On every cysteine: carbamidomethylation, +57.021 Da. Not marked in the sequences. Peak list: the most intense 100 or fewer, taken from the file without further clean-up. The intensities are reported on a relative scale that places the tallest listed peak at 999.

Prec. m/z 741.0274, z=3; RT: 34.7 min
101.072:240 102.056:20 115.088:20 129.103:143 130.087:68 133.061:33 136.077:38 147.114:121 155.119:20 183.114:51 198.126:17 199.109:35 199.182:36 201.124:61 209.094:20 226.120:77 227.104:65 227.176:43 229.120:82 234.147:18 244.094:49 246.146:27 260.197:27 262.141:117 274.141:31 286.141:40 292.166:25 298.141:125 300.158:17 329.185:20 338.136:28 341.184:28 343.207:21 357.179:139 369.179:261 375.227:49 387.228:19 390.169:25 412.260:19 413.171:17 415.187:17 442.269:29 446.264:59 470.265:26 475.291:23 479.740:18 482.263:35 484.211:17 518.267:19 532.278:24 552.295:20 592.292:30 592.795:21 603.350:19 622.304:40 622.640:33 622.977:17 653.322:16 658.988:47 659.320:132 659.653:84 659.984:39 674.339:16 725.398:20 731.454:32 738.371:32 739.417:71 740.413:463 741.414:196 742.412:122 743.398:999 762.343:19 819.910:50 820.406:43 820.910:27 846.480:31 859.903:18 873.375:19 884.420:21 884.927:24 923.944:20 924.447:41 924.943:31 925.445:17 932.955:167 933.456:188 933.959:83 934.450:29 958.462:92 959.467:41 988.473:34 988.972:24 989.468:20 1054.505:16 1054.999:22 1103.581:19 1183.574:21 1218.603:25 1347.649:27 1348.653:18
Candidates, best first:
- LDQPEYKEDEQDKQNTLK | secure, 99%
Mods: none; Chemical formula: C94H149N25O37; Monoisotopic mass: 2220.0546 Da; Share of listed intensity explained: 35%; Bond coverage: 15 of 17; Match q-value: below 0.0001; From protein: Galactose-1-phosphate uridylyltransferase (GAL7, A0A1D8PCM2); Residues: 103-120; Residues whose order the peaks leave open: E10-Q11, N15-T16
Fragment ions: 101.07 -> immonium Q | 102.06 -> immonium E | 129.10 -> y1-H2O+ | 130.09 -> y1-NH3+ | 136.08 -> immonium Y | 147.11 -> y1+ | 201.12 -> a2+ | 229.12 -> b2+ | 260.20 -> y2+ | 329.19 -> a3+ | 357.18 -> b3+ | 390.17 -> int(PEY) | 475.29 -> y4+ | 518.27 -> int(PEYK) | 552.30 -> y9++ | 603.35 -> y5+ | 622.30 -> y15+++ | 622.64 -> y15+++ isotope | 622.98 -> y15+++ 2nd isotope | 674.34 -> y11++ | 731.45 -> y6+ | 738.37 -> y12++ | 819.91 -> y13++ | 820.41 -> y13++ isotope | 820.91 -> y13++ 2nd isotope | 846.48 -> y7+ | 884.42 -> y14++ | 884.93 -> y14++ isotope | 923.94 -> y15-H2O++ | 924.45 -> y15-NH3++ | 924.94 -> y15-NH3++ isotope | 925.45 -> y15-NH3++ 2nd isotope | 932.96 -> y15++ | 933.46 -> y15++ isotope | 933.96 -> y15++ 2nd isotope | 988.47 -> y16-NH3++ | 988.97 -> y16-NH3++ isotope | 989.47 -> y16-NH3++ 2nd isotope | 1054.51 -> y17++ | 1055.00 -> y17++ isotope | 1103.58 -> y9+ | 1218.60 -> y10+ | 1347.65 -> y11+ | 1348.65 -> y11+ isotope

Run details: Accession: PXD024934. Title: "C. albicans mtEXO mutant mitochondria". The analysed material came from Candida albicans. The sample: material: isolated mitochondria; extract: FASP trypsin digest. Digestion enzyme: trypsin. Instrument: LTQ Orbitrap Elite (fragmentation by HCD).